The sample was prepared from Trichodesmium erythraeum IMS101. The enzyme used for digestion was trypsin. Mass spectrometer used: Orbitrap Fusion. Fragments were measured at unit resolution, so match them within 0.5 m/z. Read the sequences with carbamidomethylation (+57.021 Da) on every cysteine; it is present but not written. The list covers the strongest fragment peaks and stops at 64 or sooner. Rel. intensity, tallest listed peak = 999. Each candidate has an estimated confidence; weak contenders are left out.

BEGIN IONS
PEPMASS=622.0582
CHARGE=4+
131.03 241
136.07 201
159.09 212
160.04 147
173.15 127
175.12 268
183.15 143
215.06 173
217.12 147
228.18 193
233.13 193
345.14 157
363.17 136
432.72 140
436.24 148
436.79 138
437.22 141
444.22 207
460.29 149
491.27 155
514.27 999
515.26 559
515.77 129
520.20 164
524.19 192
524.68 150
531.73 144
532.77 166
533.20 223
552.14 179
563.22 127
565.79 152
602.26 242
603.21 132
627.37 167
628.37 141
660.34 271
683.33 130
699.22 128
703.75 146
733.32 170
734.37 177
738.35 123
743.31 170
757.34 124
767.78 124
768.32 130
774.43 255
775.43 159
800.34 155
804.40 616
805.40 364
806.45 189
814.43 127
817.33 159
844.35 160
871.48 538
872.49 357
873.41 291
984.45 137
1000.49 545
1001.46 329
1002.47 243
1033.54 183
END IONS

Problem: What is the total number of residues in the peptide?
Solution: Residues: 21.

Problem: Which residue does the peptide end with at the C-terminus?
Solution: Arginine [R].

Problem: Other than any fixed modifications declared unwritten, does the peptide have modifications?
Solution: None to report.

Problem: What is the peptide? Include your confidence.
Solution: SACNSMLWHIGEDIPFIPNKR
P(correct): 0.99

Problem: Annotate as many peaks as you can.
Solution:
* 131.03 = a_2
* 175.12 = y_1
* 436.24 = y_7(2+)
* 514.27 = y_4
* 520.20 = b_5
* 627.37 = y_5
* 768.32 = y_13(2+)
* 774.43 = y_6
* 775.43 = y_6+i
* 871.48 = y_7
* 872.49 = y_7+i
* 984.45 = y_8

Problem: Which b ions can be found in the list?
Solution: b5.

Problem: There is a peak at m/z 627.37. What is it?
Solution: m/z 627.37 is y_5: the last 5 residues (IPNKR), charge 1+.